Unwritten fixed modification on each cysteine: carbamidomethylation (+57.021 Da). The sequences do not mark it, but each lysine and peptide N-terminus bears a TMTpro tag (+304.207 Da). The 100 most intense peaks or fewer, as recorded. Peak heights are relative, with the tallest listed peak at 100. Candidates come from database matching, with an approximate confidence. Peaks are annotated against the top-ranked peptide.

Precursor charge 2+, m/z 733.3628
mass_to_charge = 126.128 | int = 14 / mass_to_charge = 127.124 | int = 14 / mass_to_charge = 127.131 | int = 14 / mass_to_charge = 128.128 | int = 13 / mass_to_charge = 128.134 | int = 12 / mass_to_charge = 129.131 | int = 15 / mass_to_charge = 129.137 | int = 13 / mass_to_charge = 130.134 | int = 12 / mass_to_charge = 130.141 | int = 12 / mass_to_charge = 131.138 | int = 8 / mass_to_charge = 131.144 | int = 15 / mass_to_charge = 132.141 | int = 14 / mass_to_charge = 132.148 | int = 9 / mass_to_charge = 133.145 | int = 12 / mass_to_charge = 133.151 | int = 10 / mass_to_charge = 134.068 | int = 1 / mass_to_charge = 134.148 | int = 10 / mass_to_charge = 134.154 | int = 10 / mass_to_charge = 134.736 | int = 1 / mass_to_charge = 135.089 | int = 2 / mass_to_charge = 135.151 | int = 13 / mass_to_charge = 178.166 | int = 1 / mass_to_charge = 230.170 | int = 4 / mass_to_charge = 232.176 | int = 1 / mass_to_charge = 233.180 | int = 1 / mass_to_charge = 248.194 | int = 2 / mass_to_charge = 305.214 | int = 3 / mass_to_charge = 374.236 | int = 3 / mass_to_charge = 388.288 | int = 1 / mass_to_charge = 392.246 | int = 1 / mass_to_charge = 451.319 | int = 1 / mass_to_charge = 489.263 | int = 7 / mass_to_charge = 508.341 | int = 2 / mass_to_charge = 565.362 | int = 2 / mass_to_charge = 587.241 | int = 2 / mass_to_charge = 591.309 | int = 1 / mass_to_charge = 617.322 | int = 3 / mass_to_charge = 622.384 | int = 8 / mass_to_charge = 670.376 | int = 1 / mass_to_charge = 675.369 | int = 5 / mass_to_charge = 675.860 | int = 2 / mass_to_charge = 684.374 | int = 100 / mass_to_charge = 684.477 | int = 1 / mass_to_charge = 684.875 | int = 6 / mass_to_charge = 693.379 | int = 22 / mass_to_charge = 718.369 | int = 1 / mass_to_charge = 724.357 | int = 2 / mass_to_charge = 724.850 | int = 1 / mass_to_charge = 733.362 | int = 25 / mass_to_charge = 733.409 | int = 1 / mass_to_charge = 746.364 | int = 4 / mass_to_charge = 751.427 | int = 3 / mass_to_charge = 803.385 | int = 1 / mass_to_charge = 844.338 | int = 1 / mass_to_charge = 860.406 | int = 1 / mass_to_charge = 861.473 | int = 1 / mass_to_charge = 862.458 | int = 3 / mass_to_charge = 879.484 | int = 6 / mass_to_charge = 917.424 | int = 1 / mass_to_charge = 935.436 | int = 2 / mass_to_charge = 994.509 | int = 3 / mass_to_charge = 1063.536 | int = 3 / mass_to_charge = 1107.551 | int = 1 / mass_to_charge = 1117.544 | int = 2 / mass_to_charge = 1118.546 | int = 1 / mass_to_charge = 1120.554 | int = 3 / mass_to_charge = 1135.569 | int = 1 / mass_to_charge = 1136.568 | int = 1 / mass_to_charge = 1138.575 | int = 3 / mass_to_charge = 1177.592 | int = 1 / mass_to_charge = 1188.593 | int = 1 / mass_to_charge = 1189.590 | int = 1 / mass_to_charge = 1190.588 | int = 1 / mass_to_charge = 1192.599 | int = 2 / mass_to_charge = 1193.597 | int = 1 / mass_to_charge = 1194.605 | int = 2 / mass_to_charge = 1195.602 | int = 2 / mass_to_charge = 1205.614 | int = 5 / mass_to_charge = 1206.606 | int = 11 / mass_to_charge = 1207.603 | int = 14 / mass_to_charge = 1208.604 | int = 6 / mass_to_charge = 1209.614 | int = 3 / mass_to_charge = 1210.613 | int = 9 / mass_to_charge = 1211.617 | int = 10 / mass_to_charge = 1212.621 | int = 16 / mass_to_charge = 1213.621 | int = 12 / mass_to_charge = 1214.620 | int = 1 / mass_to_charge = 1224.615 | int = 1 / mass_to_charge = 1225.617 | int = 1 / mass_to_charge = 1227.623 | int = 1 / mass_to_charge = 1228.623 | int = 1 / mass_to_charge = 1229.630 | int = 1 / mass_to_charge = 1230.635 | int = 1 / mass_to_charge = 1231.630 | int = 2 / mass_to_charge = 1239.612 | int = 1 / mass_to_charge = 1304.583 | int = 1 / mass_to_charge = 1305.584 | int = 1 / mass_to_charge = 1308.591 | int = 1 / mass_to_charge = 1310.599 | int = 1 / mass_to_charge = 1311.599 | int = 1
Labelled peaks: y1 (451.319), y2 (508.341), y3 (565.362), y4 (622.384), y5 (751.427), y6 (879.484), y7 (994.509), b2 (587.241), b4 (844.338), y6-H2O (861.473), y6-NH3 (862.458), b2-H3PO4 (489.263), b3-H3PO4 (617.322), b4-H3PO4 (746.364), b5-H3PO4 (803.385), b6-H3PO4 (860.406), b7-H3PO4 (917.424), p-H3PO4++ (684.374), p-H2O++ (724.357), p-NH3++ (724.850), p++ (733.362), whole tag (305.214), reporter (126.128), reporter (127.124), reporter (127.131), reporter (128.128), reporter (128.134), reporter (129.131), reporter (129.137), reporter (130.134), reporter (130.141), reporter (131.138), reporter (131.144), reporter (132.141), reporter (132.148), reporter (133.145), reporter (133.151), reporter (134.148), reporter (134.154), reporter (135.151), p-H3PO4++ isotope (684.875)
Suggested sequence: S(ph)DQEGGGK (confident)
Mods: phosphorylation on S1
Molecular formula: C45[13C]14H99N12[15N]4O24P
Precursor error: +0.2 ppm
Intensity explained: 70%
Cleavages seen: 7 of 7
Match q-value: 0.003
Species: Homo sapiens
Measured neutral mass: 1464.711 Da
Peptide ends: one end was not made by the enzyme
Order not shown by the fragments: none

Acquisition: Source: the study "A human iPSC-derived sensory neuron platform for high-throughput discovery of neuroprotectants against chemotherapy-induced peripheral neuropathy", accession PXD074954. Sample organism: Homo sapiens. Conditions of this sample: run type: fraction series; extract: Fe-NTA phosphopeptide enrichment; fraction: 19. Proteins were proteolysed with trypsin. MS instrument: Orbitrap Ascend | fragmentation: HCD.